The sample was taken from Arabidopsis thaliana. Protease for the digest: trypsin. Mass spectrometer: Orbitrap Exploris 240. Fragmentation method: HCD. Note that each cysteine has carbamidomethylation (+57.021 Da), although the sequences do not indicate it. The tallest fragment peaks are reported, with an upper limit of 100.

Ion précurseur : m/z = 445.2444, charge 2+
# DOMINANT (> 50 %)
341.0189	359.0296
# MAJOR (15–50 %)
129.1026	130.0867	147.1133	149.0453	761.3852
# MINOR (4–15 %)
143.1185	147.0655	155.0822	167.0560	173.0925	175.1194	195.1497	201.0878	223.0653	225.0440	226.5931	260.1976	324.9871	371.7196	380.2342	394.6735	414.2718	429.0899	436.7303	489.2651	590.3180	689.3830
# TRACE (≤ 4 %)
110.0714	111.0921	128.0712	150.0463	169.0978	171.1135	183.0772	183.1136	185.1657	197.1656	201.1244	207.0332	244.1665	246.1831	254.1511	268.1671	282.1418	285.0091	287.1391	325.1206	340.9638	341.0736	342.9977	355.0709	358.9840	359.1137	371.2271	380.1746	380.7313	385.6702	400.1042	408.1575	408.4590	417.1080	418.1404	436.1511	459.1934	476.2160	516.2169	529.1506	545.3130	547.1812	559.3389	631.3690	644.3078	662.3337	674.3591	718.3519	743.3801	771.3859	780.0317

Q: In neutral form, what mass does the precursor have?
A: 888.474 Da, which is the difference m/z − 1.00728 multiplied by 2.

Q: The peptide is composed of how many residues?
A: It contains 8 residues.

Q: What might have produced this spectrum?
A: KSEMPAVK
Conf.: 0.99

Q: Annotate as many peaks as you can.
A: y1-H2O 129.1026; y1-NH3 130.0867; y1 147.1133; y2 246.1831; b5²⁺ 287.1391; y4 414.2718; precursor-NH3²⁺ 436.7303; b4-NH3 459.1934; b4 476.2160; y5 545.3130; b6 644.3078; y6 674.3591; b7 743.3801; y7 761.3852